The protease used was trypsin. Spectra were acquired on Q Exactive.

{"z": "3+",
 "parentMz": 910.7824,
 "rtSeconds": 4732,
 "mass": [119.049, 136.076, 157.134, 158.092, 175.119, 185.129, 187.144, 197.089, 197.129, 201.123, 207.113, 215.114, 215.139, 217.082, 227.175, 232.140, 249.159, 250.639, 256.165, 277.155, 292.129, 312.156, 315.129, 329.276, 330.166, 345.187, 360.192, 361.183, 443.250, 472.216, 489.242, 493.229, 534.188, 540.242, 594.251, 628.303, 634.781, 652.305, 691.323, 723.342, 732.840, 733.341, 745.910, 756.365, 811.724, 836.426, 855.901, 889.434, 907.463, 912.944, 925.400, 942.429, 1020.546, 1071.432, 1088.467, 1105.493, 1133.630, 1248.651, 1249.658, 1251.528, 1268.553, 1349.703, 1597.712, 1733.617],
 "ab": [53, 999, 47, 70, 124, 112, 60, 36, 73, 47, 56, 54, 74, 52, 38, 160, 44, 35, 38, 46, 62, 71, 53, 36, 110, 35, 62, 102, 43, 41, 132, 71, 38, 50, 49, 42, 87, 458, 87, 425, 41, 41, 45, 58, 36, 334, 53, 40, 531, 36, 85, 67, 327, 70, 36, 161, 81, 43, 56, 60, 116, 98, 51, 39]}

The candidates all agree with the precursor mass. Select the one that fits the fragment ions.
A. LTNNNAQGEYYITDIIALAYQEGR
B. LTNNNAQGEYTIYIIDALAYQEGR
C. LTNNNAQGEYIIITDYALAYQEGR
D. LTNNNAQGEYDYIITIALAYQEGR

A = LTNNNAQGEYYITDIIALAYQEGR. Matching b and y ions: 19 for A, 14 for B, 13 for C and 14 for D.

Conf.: very high, 99%
Peak assignments:
136.076 → immonium Y
157.134 → int IA-28
158.092 → y1-17
175.119 → y1
185.129 → int IA
187.144 → a2
197.129 → b2-18
215.114 → y2-17
215.139 → b2
217.082 → int TD
227.175 → int II
232.140 → y2
249.159 → int YI-28
256.165 → int ALA
277.155 → int YI
292.129 → int YQ
312.156 → b3-17
315.129 → int QGE
330.166 → int ITD
361.183 → y3
443.250 → int ITDI
472.216 → y4-17
489.242 → y4
493.229 → int YITD
540.242 → b5-17
628.303 → b6
652.305 → y5
723.342 → y6
756.365 → b7
836.426 → y7
907.463 → y8
925.400 → b9-17
942.429 → b9
1020.546 → y9
1088.467 → b10-17
1105.493 → b10
1133.630 → y10
1248.651 → y11
1249.658 → y11+i
1251.528 → b11-17
1268.553 → b11
1349.703 → y12
1597.712 → b14